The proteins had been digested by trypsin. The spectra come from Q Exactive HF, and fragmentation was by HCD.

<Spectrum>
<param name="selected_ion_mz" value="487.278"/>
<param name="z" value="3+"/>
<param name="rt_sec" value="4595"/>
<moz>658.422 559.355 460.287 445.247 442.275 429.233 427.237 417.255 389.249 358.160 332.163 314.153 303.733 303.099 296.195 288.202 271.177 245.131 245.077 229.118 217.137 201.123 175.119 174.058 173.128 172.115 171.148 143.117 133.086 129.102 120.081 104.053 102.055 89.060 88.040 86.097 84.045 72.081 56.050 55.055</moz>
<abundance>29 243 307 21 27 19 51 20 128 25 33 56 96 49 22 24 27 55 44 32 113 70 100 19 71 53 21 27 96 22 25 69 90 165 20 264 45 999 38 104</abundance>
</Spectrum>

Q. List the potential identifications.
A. MLSILDEVVATIR
ID confidence: almost certain

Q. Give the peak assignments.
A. 175.119 (y1), 288.202 (y2), 389.249 (y3), 460.287 (y4), 559.355 (y5), 658.422 (y6), 245.131 (b2), 332.163 (b3), 445.247 (b4), 271.177 (y2-17), 442.275 (y4-18), 314.153 (b3-18), 427.237 (b4-18), 217.137 (a2), 417.255 (a4), 173.128 (internal LS-28), 201.123 (internal LS), 229.118 (internal LD), 245.077 (internal DE), 358.160 (internal LDE), 429.233 (internal SILD), 72.081 (imm. V), 84.045 (imm. E-18), 86.097 (imm. L/I), 88.040 (imm. D), 102.055 (imm. E), 104.053 (imm. M)

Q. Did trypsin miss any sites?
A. None present.